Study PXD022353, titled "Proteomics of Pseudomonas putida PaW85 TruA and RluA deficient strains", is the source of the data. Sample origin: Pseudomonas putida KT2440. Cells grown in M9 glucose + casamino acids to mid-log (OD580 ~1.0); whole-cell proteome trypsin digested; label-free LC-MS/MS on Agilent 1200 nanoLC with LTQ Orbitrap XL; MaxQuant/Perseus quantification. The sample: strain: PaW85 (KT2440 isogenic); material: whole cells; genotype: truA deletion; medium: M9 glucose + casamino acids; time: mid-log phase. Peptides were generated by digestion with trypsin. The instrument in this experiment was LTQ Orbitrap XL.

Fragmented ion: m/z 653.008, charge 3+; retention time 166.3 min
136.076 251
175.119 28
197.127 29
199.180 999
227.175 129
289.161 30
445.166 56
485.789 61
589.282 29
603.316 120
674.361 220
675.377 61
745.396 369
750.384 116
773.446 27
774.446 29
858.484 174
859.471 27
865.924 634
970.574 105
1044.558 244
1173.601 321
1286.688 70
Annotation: y1 at 175.119, y2 at 289.161, y5 at 603.316, y6 at 674.361, y7 at 745.396, y8 at 858.484, y9 at 1044.558, y10 at 1173.601, y11 at 1286.688, y16(2+) at 865.924, b2 at 227.175, a2 at 199.180
Best hit: LIGSDNAIEWIAAGKENR
Certainty: secure
Other contenders: none found
Chemical formula: C85H137N25O28
Calculated mass: 1956.0065 Da
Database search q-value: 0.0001
Protein match: Fatty acid oxidation complex subunit alpha (fadB, Q88L02)
Residues: 158-175
Protein's organism: Pseudomonas putida
Observed mass: 1956.002 Da